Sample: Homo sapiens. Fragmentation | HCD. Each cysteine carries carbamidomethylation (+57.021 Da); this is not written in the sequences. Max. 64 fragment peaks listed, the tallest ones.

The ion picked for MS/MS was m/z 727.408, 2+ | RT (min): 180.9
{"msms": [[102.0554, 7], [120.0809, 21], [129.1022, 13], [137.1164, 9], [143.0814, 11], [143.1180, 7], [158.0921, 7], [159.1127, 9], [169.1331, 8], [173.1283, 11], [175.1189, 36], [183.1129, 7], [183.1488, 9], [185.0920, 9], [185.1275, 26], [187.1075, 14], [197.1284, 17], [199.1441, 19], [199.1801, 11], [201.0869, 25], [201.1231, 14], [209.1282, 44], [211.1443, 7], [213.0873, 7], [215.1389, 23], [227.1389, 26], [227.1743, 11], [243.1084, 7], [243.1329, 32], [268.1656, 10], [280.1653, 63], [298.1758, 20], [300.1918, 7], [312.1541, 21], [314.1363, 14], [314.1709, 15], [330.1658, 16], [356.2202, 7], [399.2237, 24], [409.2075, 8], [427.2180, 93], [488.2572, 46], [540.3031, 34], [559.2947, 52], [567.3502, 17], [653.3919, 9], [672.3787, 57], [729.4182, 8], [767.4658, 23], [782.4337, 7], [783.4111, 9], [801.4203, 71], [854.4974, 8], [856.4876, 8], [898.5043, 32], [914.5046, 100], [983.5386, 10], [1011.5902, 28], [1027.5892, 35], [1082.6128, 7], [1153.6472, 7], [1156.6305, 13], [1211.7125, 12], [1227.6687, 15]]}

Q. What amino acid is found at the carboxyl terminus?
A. Arginine, written R.

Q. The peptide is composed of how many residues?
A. Residue count: 14.

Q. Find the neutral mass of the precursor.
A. By the relation M = (m/z − 1.00728) × 2, M is 1452.801 Da.

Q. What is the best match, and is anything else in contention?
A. [Acetyl]-LAAEILELAGNAAR
Conf.: secure, 99%
Next best: nothing close

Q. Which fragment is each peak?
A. immonium E (102.0554); int. AA (143.0814); y1-17 (158.0921); y1 (175.1189); int. LA (185.1275); a2 (199.1441); int. IL-28 (199.1801); int. AE (201.0869); b2-18 (209.1282); int. EI-28 (215.1389); b2 (227.1389); int. IL (227.1743); int. AGN (243.1084); int. EI (243.1329); b3-18 (280.1653); b3 (298.1758); int. AEI (314.1709); int. EIL (356.2202); a4 (399.2237); b4-18 (409.2075); b4 (427.2180); y5 (488.2572); b5 (540.3031); y6 (559.2947); b6 (653.3919); y7 (672.3787); b7 (782.4337); y8-18 (783.4111); y8 (801.4203); y9 (914.5046); y10 (1027.5892); y11 (1156.6305); y12 (1227.6687)